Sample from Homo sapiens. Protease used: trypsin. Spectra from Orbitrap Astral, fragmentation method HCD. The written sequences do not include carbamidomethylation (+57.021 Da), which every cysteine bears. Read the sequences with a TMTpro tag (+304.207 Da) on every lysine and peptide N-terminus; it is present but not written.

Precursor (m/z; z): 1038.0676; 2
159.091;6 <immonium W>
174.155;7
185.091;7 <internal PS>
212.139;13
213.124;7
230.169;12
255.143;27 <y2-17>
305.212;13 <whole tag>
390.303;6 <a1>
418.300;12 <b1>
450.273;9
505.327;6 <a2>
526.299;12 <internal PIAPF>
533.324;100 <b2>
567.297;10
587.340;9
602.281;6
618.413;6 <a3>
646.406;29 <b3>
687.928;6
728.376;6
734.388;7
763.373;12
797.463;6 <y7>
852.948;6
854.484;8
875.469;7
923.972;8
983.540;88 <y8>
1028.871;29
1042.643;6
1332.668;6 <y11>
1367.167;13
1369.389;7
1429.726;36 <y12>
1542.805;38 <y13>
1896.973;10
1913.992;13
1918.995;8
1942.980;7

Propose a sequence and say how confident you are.
IDIPSFDWPIAPFPR (near certain, 99%)

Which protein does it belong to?
4-aminobutyrate aminotransferase, mitochondrial (ABAT, P80404), residues 236 to 250.

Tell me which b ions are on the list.
b1, b2 and b3.

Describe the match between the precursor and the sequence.
Theoretical m/z 1038.0679; mass error -0.3 ppm.

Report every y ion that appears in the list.
y7, y8, y11, y12 and y13.